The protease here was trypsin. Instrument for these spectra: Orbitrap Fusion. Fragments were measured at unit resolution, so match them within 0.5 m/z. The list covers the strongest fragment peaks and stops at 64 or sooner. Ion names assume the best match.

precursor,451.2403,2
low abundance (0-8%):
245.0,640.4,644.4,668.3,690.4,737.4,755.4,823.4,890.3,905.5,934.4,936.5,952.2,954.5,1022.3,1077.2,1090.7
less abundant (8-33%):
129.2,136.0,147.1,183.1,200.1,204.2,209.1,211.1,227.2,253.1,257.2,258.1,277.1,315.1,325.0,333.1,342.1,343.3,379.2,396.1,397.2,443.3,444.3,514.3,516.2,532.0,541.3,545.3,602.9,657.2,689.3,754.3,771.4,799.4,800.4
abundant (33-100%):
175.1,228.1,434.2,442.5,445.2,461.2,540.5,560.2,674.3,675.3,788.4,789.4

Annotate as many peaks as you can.
147.1  y1 +K
204.2  y2 +G
333.1  y3 +E
461.2  y4 +Q
560.2  y5 +V
674.3  y6 +N
788.4  y7 +N
228.1  b2 +LN
342.1  b3 +N
129.2  y1-H2O
315.1  y3-H2O
771.4  y7-NH3
211.1  b2-NH3
737.4  b7-H2O
200.1  a2
442.5  precursor-H2O²⁺
675.3  y6 iso1
789.4  y7 iso1

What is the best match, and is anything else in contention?
* LNNVQEGK: 0.99

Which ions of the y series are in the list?
y1, y2, y3, y4, y5, y6 and y7.

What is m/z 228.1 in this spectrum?
m/z 228.1 is b2: the first 2 residues (LN), charge 1+.

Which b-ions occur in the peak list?
b2 and b3.